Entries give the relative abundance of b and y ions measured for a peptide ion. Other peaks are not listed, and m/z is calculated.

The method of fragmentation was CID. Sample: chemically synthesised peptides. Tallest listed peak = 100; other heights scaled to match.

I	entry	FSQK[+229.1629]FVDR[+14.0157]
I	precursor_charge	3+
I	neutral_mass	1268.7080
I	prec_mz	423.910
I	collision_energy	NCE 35
189.135=20.00 y1,235.108=23.00 b2
275.653=3.00 y4^2,304.162=32.01 y2
360.716=93.99 b4^2,363.166=6.00 b3
434.250=18.01 b5^2,454.282=68.02 y5^2
483.784=17.00 b6^2,518.311=77.00 y6^2
541.298=7.00 b7^2,550.298=100.00 y4
561.827=54.00 y7^2,720.424=2.00 b4

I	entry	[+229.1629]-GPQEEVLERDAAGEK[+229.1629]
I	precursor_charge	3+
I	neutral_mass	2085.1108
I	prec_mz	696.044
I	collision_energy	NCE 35
287.192=10.00 b1,376.276=39.99 y1
488.275=79.98 y7^2,505.318=10.00 y2
512.303=10.00 b3,562.340=50.00 y3
633.377=39.99 y4,634.346=30.00 b9^2
641.346=50.00 b4,658.872=100.00 y10^2
704.414=60.01 y5,723.393=50.00 y11^2
727.378=10.00 b11^2,762.896=10.00 b12^2
770.388=60.01 b5,787.915=10.00 y12^2
791.407=10.00 b13^2,819.441=30.00 y6
855.928=70.02 b14^2,869.457=50.00 b6
900.470=70.02 y14^2,982.541=30.00 b7
1111.583=30.00 b8

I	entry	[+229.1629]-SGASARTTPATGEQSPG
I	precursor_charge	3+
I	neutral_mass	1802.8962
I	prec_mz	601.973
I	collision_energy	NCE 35
173.092=2.00 y2,260.124=2.00 y3
481.267=6.00 b8^2,565.312=7.00 b10^2
574.247=2.00 y6,615.836=5.00 b11^2
644.346=2.00 b12^2,675.294=1.00 y7
708.868=8.00 b13^2,772.897=20.00 b14^2
816.413=100.00 b15^2,843.384=2.00 y9

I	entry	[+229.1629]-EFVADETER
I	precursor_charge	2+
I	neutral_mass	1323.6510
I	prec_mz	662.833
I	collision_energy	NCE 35
359.213=18.01 b1,360.662=2.00 y6^2
405.209=21.00 y3,506.281=12.00 b2
534.252=91.99 y4,605.350=17.00 b3
649.279=5.00 y5,676.387=12.00 b4
720.316=10.00 y6,791.414=100.00 b5
819.384=7.00 y7,920.456=25.00 b6
966.453=17.00 y8,1021.504=6.00 b7
1150.547=15.00 b8

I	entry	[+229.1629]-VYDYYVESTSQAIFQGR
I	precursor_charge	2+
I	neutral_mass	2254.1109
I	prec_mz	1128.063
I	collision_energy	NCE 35
329.239=6.00 b1,360.199=2.00 y3
492.302=10.00 b2,507.267=12.00 y4
547.783=1.00 y10^2,607.329=100.00 b3
612.304=1.00 y11^2,620.352=8.00 y5
661.839=2.00 y12^2,691.389=10.00 y6
743.370=2.00 y13^2,770.392=31.01 b4
819.447=9.00 y7,882.415=5.00 y15^2
906.479=22.00 y8,933.456=45.00 b5
963.947=4.00 y16^2,1007.527=14.00 y9
1032.524=42.99 b6,1094.559=58.98 y10
1161.567=33.01 b7,1223.601=48.00 y11
1248.599=12.00 b8,1322.670=37.99 y12
1349.646=6.00 b9,1436.678=4.00 b10
1485.733=29.00 y13,1564.737=6.00 b11
1635.774=10.00 b12,1648.797=79.98 y14
1748.858=9.00 b13,1763.823=13.00 y15
1895.927=3.00 b14,1926.887=21.00 y16

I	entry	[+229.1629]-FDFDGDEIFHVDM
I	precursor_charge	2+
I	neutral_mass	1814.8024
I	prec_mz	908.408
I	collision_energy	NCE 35
377.239=1.00 b1,492.266=6.00 b2
501.213=7.00 y4,639.334=3.00 b3
648.281=7.00 y5,662.779=3.00 y11^2
720.293=1.00 y12^2,726.835=100.00 b10^2
754.361=23.00 b4,761.365=5.00 y6
776.370=52.98 b11^2,811.382=5.00 b5
833.883=75.00 b12^2,890.408=17.00 y7
926.409=15.00 b6,1055.452=17.00 b7
1062.456=11.00 y9,1168.536=26.00 b8
1315.604=47.00 b9,1324.551=6.00 y11
1452.663=3.00 b10

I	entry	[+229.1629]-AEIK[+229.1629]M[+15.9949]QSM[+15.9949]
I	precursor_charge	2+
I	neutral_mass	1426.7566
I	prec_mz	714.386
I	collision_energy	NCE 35
253.085=3.19 y2,301.207=41.48 b1
381.144=2.13 y3,430.250=100.00 b2
443.222=2.13 y5^2,450.800=20.21 b4^2
499.764=3.19 y6^2,524.317=10.64 b5^2
528.179=7.45 y4,543.334=59.57 b3
564.286=2.13 y7^2,588.347=51.07 b6^2
631.863=91.50 b7^2,885.437=28.74 y5
900.592=36.18 b4,998.521=37.23 y6
1047.627=9.58 b5,1127.564=21.28 y7
1175.686=4.25 b6,1262.718=2.13 b7

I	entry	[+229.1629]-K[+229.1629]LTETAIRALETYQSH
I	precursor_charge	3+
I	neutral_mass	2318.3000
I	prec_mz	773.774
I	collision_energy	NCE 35
243.109=3.00 y2,350.760=2.00 b2^2
371.167=1.00 y3,401.284=2.00 b3^2
465.805=3.00 b4^2,516.329=3.00 b5^2
534.231=2.00 y4,551.847=4.00 b6^2
552.775=2.00 y9^2,587.428=5.00 b1
608.389=3.00 b7^2,609.317=2.00 y10^2
635.278=7.00 y5,644.836=3.00 y11^2
686.440=13.00 b8^2,695.360=11.00 y12^2
700.512=6.00 b2,721.958=29.00 b9^2
759.881=5.00 y13^2,764.321=12.00 y6
778.500=4.00 b10^2,801.560=2.00 b3
810.405=1.00 y14^2,843.022=34.01 b11^2
877.405=2.00 y7,893.546=16.00 b12^2
930.602=7.00 b4,948.442=3.00 y8
975.077=17.00 b13^2,1031.650=2.00 b5
1039.107=100.00 b14^2,1082.623=81.98 b15^2
1102.687=1.00 b6,1104.543=1.00 y9
1215.771=1.00 b7,1389.712=2.00 y12

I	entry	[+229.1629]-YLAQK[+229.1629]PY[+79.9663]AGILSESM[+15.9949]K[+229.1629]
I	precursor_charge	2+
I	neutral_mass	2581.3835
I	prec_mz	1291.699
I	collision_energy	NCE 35
376.276=4.00 y1,393.234=4.00 b1
506.318=6.00 b2,577.355=6.00 b3
610.343=4.00 y3,705.413=12.00 b4
739.386=2.00 y4,760.867=3.00 y11^2
826.418=6.00 y5,878.994=1.00 b11^2
922.510=2.00 b12^2,939.502=10.00 y6
987.031=3.00 b13^2,1003.525=2.00 y13^2
1030.547=5.00 b14^2,1039.044=4.00 y14^2
1062.671=100.00 b5,1095.586=6.00 y15^2
1104.065=4.00 b15^2,1109.607=7.00 y8
1159.724=1.00 b6,1180.645=7.00 y9
1402.754=2.00 b7,1423.674=5.00 y10
1473.791=6.00 b8,1520.727=46.00 y11
1530.812=1.00 b9,1643.896=6.00 b10
1756.980=11.00 b11,1877.985=8.00 y12
1973.055=5.00 b13